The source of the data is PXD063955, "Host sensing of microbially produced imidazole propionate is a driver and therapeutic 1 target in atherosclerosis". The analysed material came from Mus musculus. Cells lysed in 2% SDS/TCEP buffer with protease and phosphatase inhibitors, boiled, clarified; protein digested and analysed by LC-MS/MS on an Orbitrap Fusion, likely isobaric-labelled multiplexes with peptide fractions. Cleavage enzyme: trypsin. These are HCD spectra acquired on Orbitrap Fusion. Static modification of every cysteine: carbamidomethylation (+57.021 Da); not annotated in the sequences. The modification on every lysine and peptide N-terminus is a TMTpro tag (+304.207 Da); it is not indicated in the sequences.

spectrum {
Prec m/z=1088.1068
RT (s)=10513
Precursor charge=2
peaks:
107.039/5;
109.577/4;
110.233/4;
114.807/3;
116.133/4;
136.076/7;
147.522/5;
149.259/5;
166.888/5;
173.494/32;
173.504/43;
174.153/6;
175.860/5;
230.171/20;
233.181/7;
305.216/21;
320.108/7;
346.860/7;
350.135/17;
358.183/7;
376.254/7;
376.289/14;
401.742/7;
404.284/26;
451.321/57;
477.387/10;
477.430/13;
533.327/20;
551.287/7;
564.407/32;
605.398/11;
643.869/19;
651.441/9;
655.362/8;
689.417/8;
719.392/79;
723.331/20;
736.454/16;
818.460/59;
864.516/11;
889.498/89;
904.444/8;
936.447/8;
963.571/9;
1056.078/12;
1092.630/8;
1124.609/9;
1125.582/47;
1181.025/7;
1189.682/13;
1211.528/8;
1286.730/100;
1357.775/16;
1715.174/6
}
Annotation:
- 451.321: y1
- 564.407: y2
- 736.454: y4
- 864.516: y5
- 1092.630: y7
- 1189.682: y8
- 1286.730: y9
- 643.869: y9++
- 1357.775: y10
- 404.284: b1
- 533.327: b2
- 719.392: b4
- 818.460: b5
- 889.498: b6
- 376.289: a1
- 551.287: internal-PPQ(deam)VQ
- 305.216: whole tag
Best match: VEADVAPPQ(deam)VQGDLK
Chance of being right: 0.98
Mods: deamidation on Q9
Elemental formula: C84[13C]14H161N19[15N]4O31
Mass error: -4.1 ppm
Order not shown by the fragments: A3-D4, Q9-V10, G12-D13